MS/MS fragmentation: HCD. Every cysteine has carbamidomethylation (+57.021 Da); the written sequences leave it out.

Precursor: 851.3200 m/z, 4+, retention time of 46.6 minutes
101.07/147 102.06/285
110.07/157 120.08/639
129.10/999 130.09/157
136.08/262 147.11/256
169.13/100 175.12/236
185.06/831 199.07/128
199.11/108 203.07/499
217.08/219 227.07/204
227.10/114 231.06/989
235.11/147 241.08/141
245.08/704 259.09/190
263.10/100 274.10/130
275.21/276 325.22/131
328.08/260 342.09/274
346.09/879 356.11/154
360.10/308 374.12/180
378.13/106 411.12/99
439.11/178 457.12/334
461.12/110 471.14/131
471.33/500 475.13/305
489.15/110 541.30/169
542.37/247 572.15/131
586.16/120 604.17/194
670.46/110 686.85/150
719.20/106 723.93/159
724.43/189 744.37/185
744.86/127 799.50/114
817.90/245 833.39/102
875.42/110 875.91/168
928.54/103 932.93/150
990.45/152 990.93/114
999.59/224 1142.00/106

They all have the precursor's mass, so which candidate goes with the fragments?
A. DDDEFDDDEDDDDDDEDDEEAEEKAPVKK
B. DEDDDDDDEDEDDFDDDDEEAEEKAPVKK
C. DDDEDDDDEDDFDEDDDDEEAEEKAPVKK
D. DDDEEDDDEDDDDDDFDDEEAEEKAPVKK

D

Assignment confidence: very high, 99%
Assignments:
* 102.06 = E immonium
* 120.08 = F immonium
* 129.10 = y1-H2O
* 130.09 = y1-NH3
* 147.11 = y1
* 203.07 = a2
* 217.08 = int. DE-CO
* 227.07 = int. DE-H2O
* 231.06 = b2
* 235.11 = int. DF-CO
* 241.08 = int. EE-H2O
* 245.08 = int. DE
* 259.09 = int. EE
* 263.10 = int. DF
* 275.21 = y2
* 325.22 = int. PVK
* 328.08 = b3-H2O
* 342.09 = int. DDE-H2O
* 346.09 = b3
* 356.11 = int. DEE-H2O
* 360.10 = int. DDE
* 374.12 = int. DEE
* 378.13 = int. DDF
* 457.12 = b4-H2O
* 461.12 = int. DDDD
* 471.33 = y4
* 475.13 = b4
* 489.15 = int. DDEE
* 542.37 = y5
* 586.16 = b5-H2O
* 604.17 = b5
* 670.46 = y6
* 686.85 = y12++
* 719.20 = b6
* 744.37 = y13++
* 799.50 = y7
* 817.90 = y14++
* 875.42 = y15++
* 928.54 = y8
* 932.93 = y16++
* 990.45 = y17++
* 999.59 = y9